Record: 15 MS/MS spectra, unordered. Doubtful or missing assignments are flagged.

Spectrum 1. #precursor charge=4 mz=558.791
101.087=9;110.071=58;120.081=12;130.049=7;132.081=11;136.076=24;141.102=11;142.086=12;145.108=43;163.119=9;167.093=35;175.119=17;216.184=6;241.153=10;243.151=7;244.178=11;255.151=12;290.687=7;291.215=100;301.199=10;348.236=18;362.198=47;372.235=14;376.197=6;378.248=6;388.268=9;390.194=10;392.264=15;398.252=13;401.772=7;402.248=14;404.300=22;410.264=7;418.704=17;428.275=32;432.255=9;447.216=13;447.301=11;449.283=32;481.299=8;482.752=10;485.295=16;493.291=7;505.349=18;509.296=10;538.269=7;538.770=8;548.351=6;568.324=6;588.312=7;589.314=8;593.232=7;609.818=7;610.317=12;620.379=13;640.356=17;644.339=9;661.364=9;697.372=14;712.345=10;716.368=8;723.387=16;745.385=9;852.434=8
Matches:
1) (itraq4)-VPGHEDGVTISGLEPDH(cam)K(itraq4) - very low
2) (itraq4)-VPGH(cam)EDGVTISGLEPDHK(itraq4) - very low
These differ only in where the modification sits.
Peak assignments, taking the likeliest candidate:
- y1, 291.22
- y2, 485.30
- y2++, 243.15
- y4, 697.37
- b1, 244.18
- b3, 398.25
- b6++, 390.19
- b7++, 418.70
- b11-H2O++, 609.82
- a1, 216.18
- int(PGHEDG), 593.23
- immonium H, 110.07
- intact tag, 145.11

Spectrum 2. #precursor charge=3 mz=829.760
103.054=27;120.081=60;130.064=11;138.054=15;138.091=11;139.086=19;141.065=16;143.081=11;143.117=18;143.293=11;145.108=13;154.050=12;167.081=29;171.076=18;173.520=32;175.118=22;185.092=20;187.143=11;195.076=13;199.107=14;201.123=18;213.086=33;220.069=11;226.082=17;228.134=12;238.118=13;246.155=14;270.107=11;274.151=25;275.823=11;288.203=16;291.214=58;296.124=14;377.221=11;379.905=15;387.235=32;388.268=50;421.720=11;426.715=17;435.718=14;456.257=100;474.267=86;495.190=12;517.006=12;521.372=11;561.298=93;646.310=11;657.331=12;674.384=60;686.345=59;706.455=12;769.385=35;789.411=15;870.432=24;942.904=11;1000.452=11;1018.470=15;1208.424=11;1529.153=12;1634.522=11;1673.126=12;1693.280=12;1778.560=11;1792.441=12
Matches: unassigned

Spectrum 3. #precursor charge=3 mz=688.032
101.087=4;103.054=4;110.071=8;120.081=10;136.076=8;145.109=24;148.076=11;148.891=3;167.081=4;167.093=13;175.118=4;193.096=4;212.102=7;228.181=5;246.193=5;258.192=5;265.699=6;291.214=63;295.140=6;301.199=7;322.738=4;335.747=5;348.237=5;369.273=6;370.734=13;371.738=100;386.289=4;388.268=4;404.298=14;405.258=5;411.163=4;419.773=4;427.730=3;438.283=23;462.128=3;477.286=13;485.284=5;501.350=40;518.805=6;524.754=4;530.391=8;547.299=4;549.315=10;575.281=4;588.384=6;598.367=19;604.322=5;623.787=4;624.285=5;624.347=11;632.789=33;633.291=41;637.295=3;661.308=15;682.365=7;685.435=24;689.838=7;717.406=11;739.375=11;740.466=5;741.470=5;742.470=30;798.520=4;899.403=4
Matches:
1) (itraq4)-FTC(cam)TVTH(cam)TDLPSPLK(itraq4) - moderate
Peak assignments:
- y1, 291.21
- y2, 404.30
- y3, 501.35
- y4, 588.38
- y5, 685.44
- y6, 798.52
- b7++, 524.75
- b8++, 575.28
- b9++, 632.79
- y2-H2O, 386.29
- b9-H2O++, 623.79
- precursor-NH3+++, 682.37
- int(H(cam)TD), 411.16
- immonium H, 110.07
- immonium F, 120.08
- intact tag, 145.11
- b9-H2O++ iso1, 624.29
- b9++ iso1, 633.29

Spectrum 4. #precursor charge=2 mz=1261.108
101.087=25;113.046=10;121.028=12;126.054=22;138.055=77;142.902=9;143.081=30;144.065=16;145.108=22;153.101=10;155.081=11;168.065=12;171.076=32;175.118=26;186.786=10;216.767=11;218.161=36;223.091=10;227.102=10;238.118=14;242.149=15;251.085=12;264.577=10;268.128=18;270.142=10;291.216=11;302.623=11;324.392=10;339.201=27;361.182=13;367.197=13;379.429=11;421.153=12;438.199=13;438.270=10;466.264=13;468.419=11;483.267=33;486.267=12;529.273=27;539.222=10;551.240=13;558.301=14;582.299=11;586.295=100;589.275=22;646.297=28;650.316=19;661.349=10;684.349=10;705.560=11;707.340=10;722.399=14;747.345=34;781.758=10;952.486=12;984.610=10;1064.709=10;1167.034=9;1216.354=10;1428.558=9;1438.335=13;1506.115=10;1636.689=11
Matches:
1) (itraq4)-TGP(ox)P(ox)GPP(ox)GVVGPQGPTGETGPMGER - very low
Peak assignments:
- y1, 175.12
- y3, 361.18
- y5, 589.28
- y6, 646.30
- y7, 747.35
- b4, 529.27
- b5, 586.30
- b9, 952.49
- a1, 218.16
- a5, 558.30
- int(P(ox)GP), 268.13
- int(P(ox)GV), 270.14
- int(PP(ox)GV), 367.20
- int(P(ox)GPP(ox)G), 438.20
- int(PP(ox)GVV), 466.26
- intact tag, 145.11

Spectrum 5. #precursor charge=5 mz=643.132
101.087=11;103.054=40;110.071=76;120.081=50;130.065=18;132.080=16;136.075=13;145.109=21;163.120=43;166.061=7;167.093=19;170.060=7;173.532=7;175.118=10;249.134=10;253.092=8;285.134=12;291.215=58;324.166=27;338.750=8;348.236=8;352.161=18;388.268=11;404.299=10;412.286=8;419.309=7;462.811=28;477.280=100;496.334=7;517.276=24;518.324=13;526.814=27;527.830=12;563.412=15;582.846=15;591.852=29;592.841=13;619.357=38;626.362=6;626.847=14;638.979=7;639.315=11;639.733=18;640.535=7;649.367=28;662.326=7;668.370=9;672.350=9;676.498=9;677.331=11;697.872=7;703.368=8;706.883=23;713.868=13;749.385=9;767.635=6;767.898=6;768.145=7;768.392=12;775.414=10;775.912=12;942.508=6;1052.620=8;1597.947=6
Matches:
1) (itraq4)-LVRPEVDVMC(cam)TAFHDN(deam)EETFLK(itraq4)K(itraq4) - high
Theoretical neutral mass: 3210.6419 Da; Stretches of unproven order: L1-D7, M9-C10, T11-F13
Peak assignments:
- y1, 291.22
- y2, 563.41
- y3, 676.50
- y3++, 338.75
- y4++, 412.29
- y5++, 462.81
- y7++, 591.85
- y8++, 649.37
- y9++, 706.88
- y10++, 775.41
- y10+++, 517.28
- b7++, 477.28
- b8, 1052.62
- b8++, 526.81
- b10++, 672.35
- b15+++, 638.98
- b16+++, 677.33
- y6-H2O++, 518.32
- y7-H2O++, 582.85
- y9-H2O++, 697.87
- b3-NH3, 496.33
- b11-H2O++, 713.87
- b12-H2O++, 749.39
- precursor-NH3^5, 639.73
- int(HD), 253.09
- int(FH), 285.13
- immonium H, 110.07
- immonium F, 120.08
- intact tag, 145.11
- b15+++ iso1, 639.32
- y10++ iso1, 775.91

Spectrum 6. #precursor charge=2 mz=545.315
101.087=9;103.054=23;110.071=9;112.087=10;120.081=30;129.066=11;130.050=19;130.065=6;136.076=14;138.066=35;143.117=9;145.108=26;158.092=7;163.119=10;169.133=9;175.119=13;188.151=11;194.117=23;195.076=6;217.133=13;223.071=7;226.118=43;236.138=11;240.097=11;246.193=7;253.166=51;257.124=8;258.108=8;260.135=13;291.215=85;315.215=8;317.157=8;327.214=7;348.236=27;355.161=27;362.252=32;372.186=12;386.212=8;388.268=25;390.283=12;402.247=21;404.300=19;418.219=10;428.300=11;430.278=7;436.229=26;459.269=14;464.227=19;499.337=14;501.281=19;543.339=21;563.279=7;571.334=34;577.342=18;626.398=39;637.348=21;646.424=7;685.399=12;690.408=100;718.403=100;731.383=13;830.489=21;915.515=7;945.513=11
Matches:
1) (itraq4)-N(deam)GFPVALAR - moderate
Peak assignments:
- y1, 175.12
- y4, 430.28
- y6, 626.40
- y8, 830.49
- b1, 260.14
- b2, 317.16
- b3, 464.23
- b6, 731.38
- y1-NH3, 158.09
- a3, 436.23
- immonium R-NH3, 112.09
- immonium F, 120.08
- intact tag, 145.11

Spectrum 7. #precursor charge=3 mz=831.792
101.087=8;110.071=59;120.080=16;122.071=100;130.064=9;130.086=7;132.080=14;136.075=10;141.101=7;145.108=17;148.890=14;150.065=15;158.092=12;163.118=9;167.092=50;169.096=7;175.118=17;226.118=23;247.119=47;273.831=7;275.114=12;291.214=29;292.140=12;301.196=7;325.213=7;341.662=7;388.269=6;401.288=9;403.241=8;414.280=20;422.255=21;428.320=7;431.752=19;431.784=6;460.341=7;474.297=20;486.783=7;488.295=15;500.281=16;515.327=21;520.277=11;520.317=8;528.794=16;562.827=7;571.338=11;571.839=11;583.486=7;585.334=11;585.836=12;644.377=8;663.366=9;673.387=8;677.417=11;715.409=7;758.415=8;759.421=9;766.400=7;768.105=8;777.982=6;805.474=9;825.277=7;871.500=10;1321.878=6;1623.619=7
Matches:
1) (itraq4)-HPIK(glut)HQGLPQEVLNENLLR - high
Theoretical neutral mass: 2492.3621 Da; Stretches of unproven order: H1-H5, P9-L13
Peak assignments:
- y1, 175.12
- y3, 401.29
- y4, 515.33
- y5, 644.38
- y6, 758.42
- b5, 871.50
- b6++, 500.28
- b7++, 528.79
- b8++, 585.33
- y1-NH3, 158.09
- b3-H2O, 474.30
- b7-NH3++, 520.28
- immonium H, 110.07
- b8++ iso1, 585.84

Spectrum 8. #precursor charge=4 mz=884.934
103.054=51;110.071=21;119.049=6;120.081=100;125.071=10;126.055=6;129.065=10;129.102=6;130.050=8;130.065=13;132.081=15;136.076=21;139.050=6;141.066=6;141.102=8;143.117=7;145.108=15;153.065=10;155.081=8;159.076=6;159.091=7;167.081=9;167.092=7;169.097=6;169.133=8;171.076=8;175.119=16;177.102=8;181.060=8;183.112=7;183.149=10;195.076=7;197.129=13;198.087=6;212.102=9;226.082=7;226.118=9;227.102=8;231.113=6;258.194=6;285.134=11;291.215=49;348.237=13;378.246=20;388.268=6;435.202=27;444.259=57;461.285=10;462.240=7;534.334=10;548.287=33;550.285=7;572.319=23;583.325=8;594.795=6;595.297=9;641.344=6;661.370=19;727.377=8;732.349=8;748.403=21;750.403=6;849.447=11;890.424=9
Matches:
1) (itraq4)-LADQC(cam)TGLQGFLVFHSFGGGTGSGFTSLLMER at M+2 - high
2) (itraq4)-LADQC(cam)TGLQ(deam)GFLVFHSFGGGTGSGFTSLLMER at M+1 - very low
The 1 Da shift has two readings: isotope or deamidation.
Theoretical neutral mass: 3533.7193 Da; Stretches of unproven order: A2-D3, T6-G7, L8-F25, M30-E31
Peak assignments, taking the likeliest candidate:
- y1, 175.12
- y3, 435.20
- y4, 548.29
- y5, 661.37
- y6, 748.40
- y7, 849.45
- b1, 258.19
- b3, 444.26
- b4, 572.32
- b5, 732.35
- b7, 890.42
- immonium H, 110.07
- immonium F, 120.08
- intact tag, 145.11

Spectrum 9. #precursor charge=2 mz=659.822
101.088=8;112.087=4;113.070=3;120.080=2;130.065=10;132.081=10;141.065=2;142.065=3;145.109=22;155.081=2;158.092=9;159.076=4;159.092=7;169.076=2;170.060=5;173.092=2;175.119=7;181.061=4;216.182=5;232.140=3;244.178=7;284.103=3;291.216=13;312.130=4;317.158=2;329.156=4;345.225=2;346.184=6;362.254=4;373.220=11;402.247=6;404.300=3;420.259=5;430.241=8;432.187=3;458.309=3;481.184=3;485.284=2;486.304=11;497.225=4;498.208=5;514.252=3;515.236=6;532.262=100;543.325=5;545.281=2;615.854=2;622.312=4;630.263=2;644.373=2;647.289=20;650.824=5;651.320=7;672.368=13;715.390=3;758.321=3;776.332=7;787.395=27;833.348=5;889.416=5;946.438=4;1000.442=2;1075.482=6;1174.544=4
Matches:
1) (itraq4)-VE(cam)LEDWNGR - low
Peak assignments:
- y1, 175.12
- y2, 232.14
- y3, 346.18
- y4, 532.26
- y5, 647.29
- y6, 776.33
- y7, 889.42
- y8, 1075.48
- b1, 244.18
- b2, 430.24
- b3, 543.33
- b4, 672.37
- b5, 787.40
- y1-NH3, 158.09
- y3-NH3, 329.16
- y4-H2O, 514.25
- y4-NH3, 515.24
- y5-NH3, 630.26
- y6-H2O, 758.32
- a1, 216.18
- a2, 402.25
- a4, 644.37
- precursor-H2O++, 650.82
- precursor-NH3++, 651.32
- immonium R-NH3, 112.09
- immonium W, 159.09
- intact tag, 145.11

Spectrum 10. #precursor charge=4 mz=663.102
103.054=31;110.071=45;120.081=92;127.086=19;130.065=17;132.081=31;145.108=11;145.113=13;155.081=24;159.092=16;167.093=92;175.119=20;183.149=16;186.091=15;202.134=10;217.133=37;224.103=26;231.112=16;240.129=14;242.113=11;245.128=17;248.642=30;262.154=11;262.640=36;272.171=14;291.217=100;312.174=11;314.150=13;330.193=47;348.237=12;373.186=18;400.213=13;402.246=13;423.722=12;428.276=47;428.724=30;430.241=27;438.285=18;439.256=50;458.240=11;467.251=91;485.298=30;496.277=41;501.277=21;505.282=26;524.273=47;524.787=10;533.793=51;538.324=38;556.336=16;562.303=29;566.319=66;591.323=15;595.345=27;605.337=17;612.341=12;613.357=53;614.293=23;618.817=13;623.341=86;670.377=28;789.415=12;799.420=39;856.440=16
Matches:
1) (itraq4)-GQH(cam)VPGSPFQFTVGPLGEGGAHK(itraq4) - moderate
Peak assignments:
- y1, 291.22
- y2, 428.28
- y4, 556.34
- y5, 613.36
- y7, 799.42
- y7++, 400.21
- y9++, 505.28
- y10++, 533.79
- b1, 202.13
- b2, 330.19
- b3, 524.27
- b3++, 262.64
- b4, 623.34
- b4++, 312.17
- b10++, 618.82
- y4-H2O, 538.32
- y10-H2O++, 524.79
- b4-H2O, 605.34
- b7-H2O++, 423.72
- a3, 496.28
- a4, 595.35
- int(PG-CO), 127.09
- int(PG), 155.08
- int(PF-CO), 217.13
- int(PGS-H2O), 224.10
- int(PGS), 242.11
- int(PF), 245.13
- int(PFQ), 373.19
- int(PGSPFQ), 614.29
- immonium H, 110.07
- immonium F, 120.08

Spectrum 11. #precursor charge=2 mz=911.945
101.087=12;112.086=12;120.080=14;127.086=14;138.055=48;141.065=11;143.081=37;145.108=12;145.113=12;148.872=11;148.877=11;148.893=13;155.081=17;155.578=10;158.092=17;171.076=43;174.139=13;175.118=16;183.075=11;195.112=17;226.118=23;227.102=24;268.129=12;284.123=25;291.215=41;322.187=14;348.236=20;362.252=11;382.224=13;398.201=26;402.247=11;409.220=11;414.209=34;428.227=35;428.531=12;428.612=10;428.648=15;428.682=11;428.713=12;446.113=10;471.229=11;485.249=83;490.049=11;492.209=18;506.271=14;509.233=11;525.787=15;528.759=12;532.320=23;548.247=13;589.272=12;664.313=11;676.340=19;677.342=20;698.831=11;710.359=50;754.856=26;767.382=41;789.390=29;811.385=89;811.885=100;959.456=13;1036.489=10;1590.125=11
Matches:
1) (itraq4)-GP(ox)P(ox)GPQGPP(ox)GP(ox)P(ox)GPSFR - moderate
Peak assignments:
- y1, 175.12
- y2, 322.19
- y3, 409.22
- y4, 506.27
- y6, 676.34
- y7, 789.39
- y9, 959.46
- y10++, 528.76
- y15++, 754.86
- y16++, 811.39
- b3, 428.23
- b4, 485.25
- b6, 710.36
- b7, 767.38
- y1-NH3, 158.09
- y9-H2O++, 471.23
- int(P(ox)GP), 268.13
- int(P(ox)P(ox)G), 284.12
- int(P(ox)P(ox)GPQ), 509.23
- immonium R-NH3, 112.09
- immonium F, 120.08
- intact tag, 145.11
- y16++ iso1, 811.89

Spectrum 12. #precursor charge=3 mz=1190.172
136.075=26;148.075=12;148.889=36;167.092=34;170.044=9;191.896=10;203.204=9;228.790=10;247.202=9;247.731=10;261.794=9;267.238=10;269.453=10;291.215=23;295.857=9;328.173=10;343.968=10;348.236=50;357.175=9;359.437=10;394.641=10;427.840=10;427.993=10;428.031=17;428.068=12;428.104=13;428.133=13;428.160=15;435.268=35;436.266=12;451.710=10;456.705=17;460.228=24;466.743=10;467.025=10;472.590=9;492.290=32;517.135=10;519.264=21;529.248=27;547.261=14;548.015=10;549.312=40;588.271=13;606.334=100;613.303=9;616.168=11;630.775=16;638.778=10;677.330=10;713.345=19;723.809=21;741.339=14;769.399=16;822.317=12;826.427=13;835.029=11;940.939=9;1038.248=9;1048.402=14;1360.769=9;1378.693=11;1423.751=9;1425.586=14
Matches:
1) (itraq4)-GGSGGSH(cam)GGGSGFGGESGGSYGGGEEASGSGGGYGGGSGK(itraq4) - low
Peak assignments:
- y1, 291.22
- y2, 348.24
- y3, 435.27
- y4, 492.29
- y5, 549.31
- y6, 606.33
- y7, 769.40
- b5, 460.23
- b6, 547.26
- b7, 741.34
- b10++, 456.71
- b14++, 630.78
- b16++, 723.81
- b3-H2O, 328.17
- b6-H2O, 529.25
- a6, 519.26
- a7, 713.35
- immonium Y, 136.08

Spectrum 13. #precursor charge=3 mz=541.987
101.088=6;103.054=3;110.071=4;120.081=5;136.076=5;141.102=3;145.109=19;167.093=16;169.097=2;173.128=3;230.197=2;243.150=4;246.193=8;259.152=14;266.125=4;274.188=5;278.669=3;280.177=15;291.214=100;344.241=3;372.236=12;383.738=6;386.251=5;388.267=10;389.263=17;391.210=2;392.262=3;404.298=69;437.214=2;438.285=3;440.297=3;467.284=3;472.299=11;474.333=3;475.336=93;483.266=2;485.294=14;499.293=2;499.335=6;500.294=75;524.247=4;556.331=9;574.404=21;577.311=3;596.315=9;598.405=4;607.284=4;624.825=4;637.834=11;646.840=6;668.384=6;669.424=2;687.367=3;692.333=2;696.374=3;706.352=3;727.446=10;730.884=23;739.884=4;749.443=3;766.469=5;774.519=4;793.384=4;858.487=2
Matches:
1) (itraq4)-LQIVEMPLAH(cam)K(itraq4) - high
Theoretical neutral mass: 1622.9422 Da; Stretches of unproven order: L1-Q2, P7-L8
Peak assignments:
- y1, 291.21
- y2, 485.29
- y2++, 243.15
- y3, 556.33
- y3++, 278.67
- y5, 766.47
- y5++, 383.74
- b2, 386.25
- b3, 499.34
- b4, 598.41
- b5, 727.45
- b6, 858.49
- y1-NH3, 274.19
- y2-H2O, 467.28
- y5-NH3, 749.44
- a1, 230.20
- immonium H, 110.07
- intact tag, 145.11

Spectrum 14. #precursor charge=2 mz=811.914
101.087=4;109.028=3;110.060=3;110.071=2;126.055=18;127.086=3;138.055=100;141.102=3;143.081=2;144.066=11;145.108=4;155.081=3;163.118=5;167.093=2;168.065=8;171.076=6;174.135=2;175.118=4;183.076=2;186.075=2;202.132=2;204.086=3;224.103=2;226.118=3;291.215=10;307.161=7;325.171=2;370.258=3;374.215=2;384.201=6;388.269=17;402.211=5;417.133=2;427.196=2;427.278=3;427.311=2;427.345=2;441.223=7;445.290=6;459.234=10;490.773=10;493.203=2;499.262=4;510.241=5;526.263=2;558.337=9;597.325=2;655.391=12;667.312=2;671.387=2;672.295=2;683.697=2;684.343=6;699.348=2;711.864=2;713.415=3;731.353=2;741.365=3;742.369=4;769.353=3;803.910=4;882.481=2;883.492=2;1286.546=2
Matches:
1) (itraq4)-GP(ox)SGPQGP(ox)GGPP(ox)GPK(itraq4) - moderate
Peak assignments:
- y1, 291.22
- y2, 388.27
- y3, 445.29
- y4, 558.34
- y5, 655.39
- y8, 882.48
- b1, 202.13
- b3, 402.21
- b4, 459.23
- b6, 684.34
- b7, 741.37
- y2-H2O, 370.26
- y3-H2O, 427.28
- b3-H2O, 384.20
- b4-H2O, 441.22
- b6-NH3, 667.31
- a1, 174.14
- a3, 374.22
- intact tag, 145.11
- y8 iso1, 883.49

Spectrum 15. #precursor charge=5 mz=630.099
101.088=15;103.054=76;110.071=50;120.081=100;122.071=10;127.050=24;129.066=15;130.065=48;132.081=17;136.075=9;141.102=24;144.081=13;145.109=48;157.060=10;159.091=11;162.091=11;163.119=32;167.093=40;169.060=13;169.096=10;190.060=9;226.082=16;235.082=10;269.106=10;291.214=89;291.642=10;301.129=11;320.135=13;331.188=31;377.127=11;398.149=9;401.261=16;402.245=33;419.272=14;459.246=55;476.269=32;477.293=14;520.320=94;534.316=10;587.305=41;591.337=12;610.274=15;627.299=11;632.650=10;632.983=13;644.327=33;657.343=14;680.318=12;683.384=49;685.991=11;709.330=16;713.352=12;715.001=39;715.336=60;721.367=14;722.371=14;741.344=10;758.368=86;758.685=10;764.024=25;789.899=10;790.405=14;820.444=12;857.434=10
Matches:
1) (itraq4)-WQQGNVFSC(cam)SVMHEALH(cam)NHYTQK(itraq4) - low
2) (itraq4)-WQQGNVFSC(cam)SVMHE(cam)ALHNHYTQK(itraq4) - very low
3) (itraq4)-WQQGNVFSC(cam)SVMH(cam)EALHNHYTQK(itraq4) - very low
These differ only in where the modification sits.
Peak assignments, taking the likeliest candidate:
- y1, 291.21
- y2, 419.27
- y3, 520.32
- y4, 683.38
- y5, 820.44
- y10++, 721.37
- y11++, 789.90
- y14+++, 632.65
- y15+++, 685.99
- y16+++, 715.00
- y17+++, 764.02
- b1, 331.19
- b2, 459.25
- b3, 587.31
- b4, 644.33
- b5, 758.37
- b6, 857.43
- y2-H2O, 401.26
- y2-NH3, 402.25
- b4-NH3, 627.30
- b5-NH3, 741.34
- int(MH), 269.11
- int(HY), 301.13
- int(MHE), 398.15
- immonium H, 110.07
- immonium F, 120.08
- immonium Y, 136.08
- immonium W, 159.09
- intact tag, 145.11
- y14+++ iso1, 632.98
- y16+++ iso1, 715.34
- y11++ iso1, 790.41

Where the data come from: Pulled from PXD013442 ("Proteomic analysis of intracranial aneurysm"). organism=Homo sapiens. The study examines the proteomic basis of intracranial aneurysm formation, rupture and subsequent cerebral vasospasm. Pooled brain vessel tissue and serum from three patient subgroups with intracranial aneurysm and a control group without cerebrovascular disorder were compared by iTRAQ labelling, with each run holding all four groups. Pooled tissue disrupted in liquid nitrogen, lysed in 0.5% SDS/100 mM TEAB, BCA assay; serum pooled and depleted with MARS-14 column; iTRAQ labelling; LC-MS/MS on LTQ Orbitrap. The peptides come from proteins digested with trypsin. Acquisition: HCD on LTQ Orbitrap.